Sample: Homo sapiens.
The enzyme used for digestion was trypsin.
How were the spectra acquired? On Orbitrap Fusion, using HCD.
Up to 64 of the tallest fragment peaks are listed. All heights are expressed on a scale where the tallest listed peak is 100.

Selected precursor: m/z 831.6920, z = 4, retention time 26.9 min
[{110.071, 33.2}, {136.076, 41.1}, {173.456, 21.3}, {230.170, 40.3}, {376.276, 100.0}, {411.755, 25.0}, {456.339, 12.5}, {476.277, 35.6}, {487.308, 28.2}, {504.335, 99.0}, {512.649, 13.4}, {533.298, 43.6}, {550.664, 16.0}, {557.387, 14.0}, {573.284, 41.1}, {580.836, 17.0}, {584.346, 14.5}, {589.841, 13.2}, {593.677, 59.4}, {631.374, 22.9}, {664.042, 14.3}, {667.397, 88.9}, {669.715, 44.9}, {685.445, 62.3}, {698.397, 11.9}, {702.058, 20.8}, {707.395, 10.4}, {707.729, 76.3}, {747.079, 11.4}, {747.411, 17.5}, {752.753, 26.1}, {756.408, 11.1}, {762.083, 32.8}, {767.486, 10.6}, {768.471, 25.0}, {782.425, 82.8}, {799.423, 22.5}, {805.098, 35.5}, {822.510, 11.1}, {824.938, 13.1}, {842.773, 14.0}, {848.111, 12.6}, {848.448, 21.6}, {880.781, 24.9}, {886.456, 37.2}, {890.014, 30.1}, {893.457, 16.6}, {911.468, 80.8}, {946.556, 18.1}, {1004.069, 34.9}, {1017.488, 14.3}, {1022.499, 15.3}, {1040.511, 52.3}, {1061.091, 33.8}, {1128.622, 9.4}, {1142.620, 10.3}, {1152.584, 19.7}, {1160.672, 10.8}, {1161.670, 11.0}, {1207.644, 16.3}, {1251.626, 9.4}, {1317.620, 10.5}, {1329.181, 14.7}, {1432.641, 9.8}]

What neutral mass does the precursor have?
3322.739 Da, calculated as (m/z − 1.00728) × 4.

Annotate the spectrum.
110.071 is imm. H, 136.076 is imm. Y, 230.170 is cleaved tag, 376.276 is y1+, 411.755 is b5++, 456.339 is b2+, 476.277 is b6++, 487.308 is y2-NH3+, 504.335 is y2+, 512.649 is b9+++, 533.298 is b7++, 550.664 is b10+++, 557.387 is b3+, 580.836 is b8-H2O++, 589.841 is b8++, 593.677 is b11+++, 631.374 is b12+++, 667.397 is y3+, 669.715 is b13+++, 685.445 is b4+, 707.729 is b14+++, 762.083 is b15+++, 768.471 is b9++, 782.425 is y4+, 805.098 is b16+++, 822.510 is b5+, 848.111 is b17+++, 848.448 is b17+++ isotope, 886.456 is b18+++, 890.014 is b11++, 893.457 is y5-H2O+, 911.468 is y5+, 946.556 is b12++, 1004.069 is b13++, 1022.499 is y6-H2O+, 1040.511 is y6+, 1061.091 is b14++, 1142.620 is b15++, 1160.672 is b8-H2O+, 1161.670 is b8-H2O+ isotope, 1251.626 is y16++, 1317.620 is y8+, 1329.181 is b18++, 1432.641 is y9+

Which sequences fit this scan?
[TMT6plex]-LLTQHENIK[TMT6plex]NEIDNYEEDYQK[TMT6plex] (99%)

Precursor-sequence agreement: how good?
From the calculated m/z, 831.6895, an error of +3.0 ppm follows.

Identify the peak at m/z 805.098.
Identity of m/z 805.098: b16+++ - the first 16 residues (LLTQHENIKNEIDNYE), charge 3+.

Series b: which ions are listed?
b2, b3, b4, b5, b6, b7, b8, b9, b10, b11, b12, b13, b14, b15, b16, b17 and b18.